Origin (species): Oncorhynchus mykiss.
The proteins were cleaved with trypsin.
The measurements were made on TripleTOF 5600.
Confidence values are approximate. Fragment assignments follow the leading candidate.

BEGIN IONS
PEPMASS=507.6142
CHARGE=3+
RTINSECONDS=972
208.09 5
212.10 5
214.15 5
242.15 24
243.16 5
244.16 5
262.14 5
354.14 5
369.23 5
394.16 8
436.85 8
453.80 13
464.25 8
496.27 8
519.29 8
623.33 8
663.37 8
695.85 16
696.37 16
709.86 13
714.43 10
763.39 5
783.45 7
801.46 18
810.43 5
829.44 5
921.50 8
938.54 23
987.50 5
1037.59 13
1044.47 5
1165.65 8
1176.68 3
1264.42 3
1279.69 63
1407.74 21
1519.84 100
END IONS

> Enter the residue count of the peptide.
13 residues.

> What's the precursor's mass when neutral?
1519.821 Da, where the mass equals 3 times (m/z − 1.00728).

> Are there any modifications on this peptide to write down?
No reportable modification.

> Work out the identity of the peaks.
714.43 [y6], 801.46 [y7 +S], 1037.59 [y9 +VH], 519.29 [y9^2], 1165.65 [y10 +Q], 1279.69 [y11 +N], 1407.74 [y12 +Q], 242.15 [b2 +LQ], 783.45 [y7-H2O], 921.50 [y8-NH3], 695.85 [y12-NH3^2], 214.15 [a2]

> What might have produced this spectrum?
* LQNQVHSRPNVTK	99%

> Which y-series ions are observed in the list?
y6, y7, y9, y10, y11 and y12.

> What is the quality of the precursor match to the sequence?
m/z (calc) = 507.6146; error = -0.8 ppm.